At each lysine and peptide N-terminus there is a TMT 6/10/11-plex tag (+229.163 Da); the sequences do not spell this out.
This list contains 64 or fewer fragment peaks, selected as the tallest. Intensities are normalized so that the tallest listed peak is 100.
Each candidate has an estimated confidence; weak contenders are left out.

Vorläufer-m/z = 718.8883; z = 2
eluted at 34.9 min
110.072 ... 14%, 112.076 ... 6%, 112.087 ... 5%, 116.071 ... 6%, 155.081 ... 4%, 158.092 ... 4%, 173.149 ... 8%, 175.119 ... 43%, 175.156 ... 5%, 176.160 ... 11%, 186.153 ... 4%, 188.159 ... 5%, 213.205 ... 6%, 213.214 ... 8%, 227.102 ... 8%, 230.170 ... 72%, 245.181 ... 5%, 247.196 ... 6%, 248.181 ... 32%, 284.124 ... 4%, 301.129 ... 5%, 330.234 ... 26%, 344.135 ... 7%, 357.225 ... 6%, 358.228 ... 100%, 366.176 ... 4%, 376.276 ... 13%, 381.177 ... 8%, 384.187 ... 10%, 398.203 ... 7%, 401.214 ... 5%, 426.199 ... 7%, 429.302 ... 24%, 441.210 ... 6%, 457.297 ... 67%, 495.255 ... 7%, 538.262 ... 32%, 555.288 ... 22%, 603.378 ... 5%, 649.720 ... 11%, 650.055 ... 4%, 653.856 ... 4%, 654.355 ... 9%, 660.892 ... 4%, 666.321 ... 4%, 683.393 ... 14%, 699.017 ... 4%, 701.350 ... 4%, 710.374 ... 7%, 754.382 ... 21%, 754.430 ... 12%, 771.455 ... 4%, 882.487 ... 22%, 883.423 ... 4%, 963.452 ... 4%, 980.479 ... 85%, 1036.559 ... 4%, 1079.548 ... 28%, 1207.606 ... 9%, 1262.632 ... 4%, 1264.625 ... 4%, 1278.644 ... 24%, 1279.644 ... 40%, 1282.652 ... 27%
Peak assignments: 358.228 is b(1) | 980.479 is y(9) | 230.170 is cleaved tag | 457.297 is b(2) | 175.119 is y(1) | 538.262 is y(5)-NH3 | 1079.548 is y(10) | 330.234 is a(1) | 429.302 is a(2) | 882.487 is b(6) | 555.288 is y(5) | 754.382 is y(7) | 683.393 is b(4) | 754.430 is b(5) | 384.187 is y(3)-NH3 | 227.102 is int PE | 381.177 is int PGPE | 426.199 is int PEAQ | 710.374 is precursor-NH3++ | 441.210 is y(4)-NH3 | 401.214 is y(3) | 112.087 is R-NH3 immonium | 155.081 is int PG | 963.452 is y(9)-NH3 | 1036.559 is b(8) | 158.092 is y(1)-NH3 | 883.423 is y(8) | 666.321 is y(6)-NH3 | 284.124 is int GPE
Peptide candidates:
  QVPEAQPGPER, secure
PTMs: only the fixed ones | Elemental formula: C59[13C]4H102N17[15N]O20 | Theoretical neutral mass: 1435.7622 Da | Precursor mass error: -0.1 ppm | Intensity explained: 67% | Backbone bonds with an ion: 8 of 10 | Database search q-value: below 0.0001 | Measured neutral mass: 1435.762 Da

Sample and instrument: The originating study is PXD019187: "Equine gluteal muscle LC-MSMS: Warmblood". Sample source (organism): Equus caballus. The study asks which molecular changes drive myofibrillar myopathy (MFM) in Warmblood horses. Gluteus medius biopsies from 5 MFM and 4 control Warmblood horses were profiled by TMT10 quantitative proteomics alongside a separate mRNA-seq dataset. Experimental condition: strain: Warmblood; material: gluteus medius muscle; mixed groups: myofibrillar myopathy and control horses in one TMT10 set; extract: RIPA buffer protein extract, tryptic peptides. The digesting enzyme was trypsin. The instrument in this experiment was Q Exactive HF.